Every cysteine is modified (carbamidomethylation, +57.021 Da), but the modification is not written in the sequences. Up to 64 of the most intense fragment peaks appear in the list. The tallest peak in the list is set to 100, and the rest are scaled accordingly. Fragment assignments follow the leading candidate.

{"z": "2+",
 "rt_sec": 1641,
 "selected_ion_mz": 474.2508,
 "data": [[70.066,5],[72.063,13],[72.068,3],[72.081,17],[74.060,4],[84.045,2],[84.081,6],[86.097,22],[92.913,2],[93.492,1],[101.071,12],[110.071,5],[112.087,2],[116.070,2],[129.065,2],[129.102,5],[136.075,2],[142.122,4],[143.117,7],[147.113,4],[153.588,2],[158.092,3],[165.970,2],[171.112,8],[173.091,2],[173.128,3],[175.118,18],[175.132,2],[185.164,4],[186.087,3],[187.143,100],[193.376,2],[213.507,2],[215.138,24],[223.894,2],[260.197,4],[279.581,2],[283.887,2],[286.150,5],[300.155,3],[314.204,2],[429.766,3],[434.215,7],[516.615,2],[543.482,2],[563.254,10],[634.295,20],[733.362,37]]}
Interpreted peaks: 175.118 y1; 434.215 y3; 563.254 y4; 634.295 y5; 733.362 y6; 215.138 b2; 314.204 b3; 158.092 y1-17; 286.150 y2-17; 74.060 a1; 187.143 a2; 143.117 int. VA-28; 171.112 int. VA; 300.155 int. VAE; 72.081 immonium V; 84.045 immonium E-18; 86.097 immonium L/I; 101.071 immonium Q; 112.087 immonium R-17
Possible sequences:
* TIVAEMQR (99%)
Mods: none; Molecular formula: C39H70N12O13S; Explained intensity: 77%; Bonds covered: 5 of 7; Source protein: NADH-quinone oxidoreductase, subunits C and D (nuoCD, A0A0K2G8R0); Taxon: Nitrospira moscoviensis; Observed mass: 946.487 Da; Order taken from the database: T1-I2, M6-Q7

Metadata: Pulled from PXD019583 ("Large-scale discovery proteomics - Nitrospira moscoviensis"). The sample was sourced from Nitrospira moscoviensis. The sample: run type: fraction series; strain: M-1; genome: NZ_CP011801.1; material: cells; medium: NOB mineral salts medium with nitrite; setting: membrane bioreactor, steady state; extract: soluble protein fraction, high pH reversed-phase fractionated; fraction: high pH fraction 8. The digest was prepared with trypsin. Instrument of acquisition: Q Exactive.